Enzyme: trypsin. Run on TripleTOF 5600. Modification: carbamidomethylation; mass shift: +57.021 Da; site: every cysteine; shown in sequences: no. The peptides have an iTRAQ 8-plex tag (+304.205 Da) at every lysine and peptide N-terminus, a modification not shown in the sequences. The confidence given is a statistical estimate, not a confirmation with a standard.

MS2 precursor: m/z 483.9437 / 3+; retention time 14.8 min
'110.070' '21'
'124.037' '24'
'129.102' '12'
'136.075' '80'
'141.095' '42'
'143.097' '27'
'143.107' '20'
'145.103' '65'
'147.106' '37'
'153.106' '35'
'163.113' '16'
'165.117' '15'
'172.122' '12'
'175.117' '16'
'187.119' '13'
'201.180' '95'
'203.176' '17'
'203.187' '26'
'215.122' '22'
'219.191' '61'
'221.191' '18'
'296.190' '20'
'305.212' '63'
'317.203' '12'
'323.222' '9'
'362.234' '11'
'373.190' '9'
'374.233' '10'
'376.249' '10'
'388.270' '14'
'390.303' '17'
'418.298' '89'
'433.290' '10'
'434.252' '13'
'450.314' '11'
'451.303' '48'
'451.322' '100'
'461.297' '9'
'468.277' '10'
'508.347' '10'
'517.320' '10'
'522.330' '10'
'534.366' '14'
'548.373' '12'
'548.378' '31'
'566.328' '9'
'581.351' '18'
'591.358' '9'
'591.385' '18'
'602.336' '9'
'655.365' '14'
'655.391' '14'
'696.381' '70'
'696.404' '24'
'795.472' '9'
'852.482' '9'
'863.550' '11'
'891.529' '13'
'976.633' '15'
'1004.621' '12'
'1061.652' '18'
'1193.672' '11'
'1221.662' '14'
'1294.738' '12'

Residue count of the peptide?
The peptide is 7 residues long.

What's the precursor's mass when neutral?
The value is 1448.809 Da, the product of (m/z − 1.00728) and 3.

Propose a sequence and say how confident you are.
IYDVGM(ox)K
ID confidence: 0.98

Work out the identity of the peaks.
451.322 [y1] | 418.298 [b1] | 136.075 [imm Y] | 696.381 [b3] | 305.212 [tag ion] | 581.351 [b2] | 390.303 [a1] | 655.365 [y3] | 852.482 [b5]

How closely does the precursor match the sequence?
A theoretical m/z of 483.9459 puts the error at -4.5 ppm.